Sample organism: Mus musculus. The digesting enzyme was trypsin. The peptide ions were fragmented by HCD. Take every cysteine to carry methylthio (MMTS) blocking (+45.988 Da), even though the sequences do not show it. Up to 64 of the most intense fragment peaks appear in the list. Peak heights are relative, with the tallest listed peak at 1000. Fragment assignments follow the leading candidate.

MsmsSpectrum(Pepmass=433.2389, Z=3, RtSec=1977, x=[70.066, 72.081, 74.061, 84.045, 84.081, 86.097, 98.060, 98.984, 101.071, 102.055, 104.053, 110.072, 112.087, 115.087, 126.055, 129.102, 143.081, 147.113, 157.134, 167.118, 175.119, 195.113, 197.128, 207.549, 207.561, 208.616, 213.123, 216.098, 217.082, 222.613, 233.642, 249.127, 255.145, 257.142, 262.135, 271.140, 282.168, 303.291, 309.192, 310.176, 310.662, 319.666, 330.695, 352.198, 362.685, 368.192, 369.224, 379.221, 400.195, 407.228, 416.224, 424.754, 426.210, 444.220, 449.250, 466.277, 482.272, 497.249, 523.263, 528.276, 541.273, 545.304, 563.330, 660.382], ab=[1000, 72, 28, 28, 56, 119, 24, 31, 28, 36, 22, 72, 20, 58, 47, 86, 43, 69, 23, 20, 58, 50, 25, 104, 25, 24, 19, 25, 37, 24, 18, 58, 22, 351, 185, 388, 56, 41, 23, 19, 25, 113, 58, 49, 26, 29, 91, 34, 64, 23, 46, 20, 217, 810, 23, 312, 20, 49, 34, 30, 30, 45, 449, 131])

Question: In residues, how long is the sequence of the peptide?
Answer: The peptide is 12 residues long.

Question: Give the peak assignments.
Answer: y(1) +R (175.119), y(3) +PP (369.224), y(4) +P (466.277), y(4)²⁺ (233.642), y(5) +P (563.330), y(5)²⁺ (282.168), y(6) +P (660.382), y(6)²⁺ (330.695), y(7)²⁺ +P (379.221), b(4) (444.220), b(4)²⁺ (222.613), b(5) +P (541.273), b(5)²⁺ (271.140), b(6)²⁺ +P (319.666), b(7)²⁺ +P (368.192), y(2)-NH3 (255.145), y(3)-NH3 (352.198), y(4)-NH3 (449.250), b(4)-H2O (426.210), b(5)-H2O (523.263), b(5)-H2O²⁺ (262.135), b(6)-H2O²⁺ (310.662), a(4) (416.224), int PP-CO (167.118), int PP (195.113), Imm-P (70.066), Imm-T (74.061), Imm-E-H2O (84.045), Imm-E (102.055), Imm-R-NH3 (112.087)

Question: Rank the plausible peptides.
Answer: REGTPPPPPPPR, probability 99%

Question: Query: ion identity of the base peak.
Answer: m/z 70.066 is Imm-P: the immonium ion of proline.

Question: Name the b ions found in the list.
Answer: b4, b5, b6 and b7.

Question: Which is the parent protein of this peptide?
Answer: Nuclear receptor corepressor 2 (Ncor2, Q9WU42), residues 1347 to 1358.

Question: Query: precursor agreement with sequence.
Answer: The computed m/z is 433.2386; the error is therefore +0.8 ppm.